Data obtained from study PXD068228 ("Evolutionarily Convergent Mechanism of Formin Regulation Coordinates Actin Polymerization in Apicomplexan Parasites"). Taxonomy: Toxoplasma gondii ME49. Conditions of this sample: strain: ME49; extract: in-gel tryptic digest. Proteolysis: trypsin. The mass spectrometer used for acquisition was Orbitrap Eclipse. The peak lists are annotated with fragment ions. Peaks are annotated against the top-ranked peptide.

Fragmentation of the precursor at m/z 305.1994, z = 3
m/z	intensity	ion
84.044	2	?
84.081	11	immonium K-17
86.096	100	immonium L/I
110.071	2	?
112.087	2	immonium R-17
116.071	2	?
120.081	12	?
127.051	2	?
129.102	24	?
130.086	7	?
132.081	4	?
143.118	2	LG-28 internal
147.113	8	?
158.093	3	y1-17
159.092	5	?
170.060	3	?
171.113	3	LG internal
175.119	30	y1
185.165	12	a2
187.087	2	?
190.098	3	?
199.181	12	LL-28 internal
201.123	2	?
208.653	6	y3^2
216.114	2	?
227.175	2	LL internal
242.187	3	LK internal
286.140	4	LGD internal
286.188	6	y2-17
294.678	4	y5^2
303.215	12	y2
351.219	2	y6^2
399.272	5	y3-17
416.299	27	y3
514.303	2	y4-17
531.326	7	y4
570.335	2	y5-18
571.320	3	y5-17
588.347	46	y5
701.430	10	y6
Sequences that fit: {"VLLGDLKR": 0.99}
PTMs: none; Mass error: +0.8 ppm; Intensity explained: 80%; Backbone bonds with an ion: 6 of 7; Protein's organism: Toxoplasma gondii; Observed mass: 912.576 Da; Stretches of unproven order: V1-L2